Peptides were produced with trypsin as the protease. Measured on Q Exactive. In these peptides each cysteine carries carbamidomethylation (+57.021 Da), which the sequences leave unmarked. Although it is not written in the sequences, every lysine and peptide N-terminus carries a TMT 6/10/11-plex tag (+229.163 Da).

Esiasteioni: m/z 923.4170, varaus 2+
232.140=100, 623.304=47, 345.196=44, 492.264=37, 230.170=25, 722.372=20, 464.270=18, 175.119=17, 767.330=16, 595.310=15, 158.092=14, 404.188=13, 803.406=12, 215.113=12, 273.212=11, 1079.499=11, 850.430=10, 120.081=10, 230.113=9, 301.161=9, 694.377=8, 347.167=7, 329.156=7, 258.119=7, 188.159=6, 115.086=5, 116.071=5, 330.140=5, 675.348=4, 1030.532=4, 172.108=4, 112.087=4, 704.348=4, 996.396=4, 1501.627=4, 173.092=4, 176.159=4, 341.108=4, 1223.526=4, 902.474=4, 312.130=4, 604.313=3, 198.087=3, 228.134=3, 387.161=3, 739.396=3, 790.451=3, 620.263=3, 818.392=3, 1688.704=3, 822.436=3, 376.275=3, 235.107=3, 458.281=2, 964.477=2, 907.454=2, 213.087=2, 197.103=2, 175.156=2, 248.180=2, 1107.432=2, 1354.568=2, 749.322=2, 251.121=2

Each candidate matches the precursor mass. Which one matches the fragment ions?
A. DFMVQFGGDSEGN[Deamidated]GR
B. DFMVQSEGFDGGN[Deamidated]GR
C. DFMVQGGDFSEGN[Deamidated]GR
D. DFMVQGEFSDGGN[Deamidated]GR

C fits best. b and y ions matched to peaks: 14 for A, 13 for B, 18 for C and 14 for D.

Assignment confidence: 99%
Fragment annotation:
  112.087 immonium R-NH3
  120.081 immonium F
  158.092 y1-NH3
  175.119 y1
  215.113 y2-NH3
  228.134 VQ internal
  230.170 cleaved tag
  232.140 y2
  235.107 FS internal
  329.156 y3-H2O
  330.140 y3-NH3
  345.196 b1
  347.167 y3
  387.161 y4-NH3
  404.188 y4
  464.270 a2
  492.264 b2
  595.310 a3
  620.263 y6
  623.304 b3
  694.377 a4
  722.372 b4
  749.322 y7-H2O
  767.330 y7
  822.436 a5
  850.430 b5
  907.454 b6
  964.477 b7
  996.396 y10
  1079.499 b8
  1107.432 y11-NH3
  1223.526 y12
  1354.568 y13
  1501.627 y14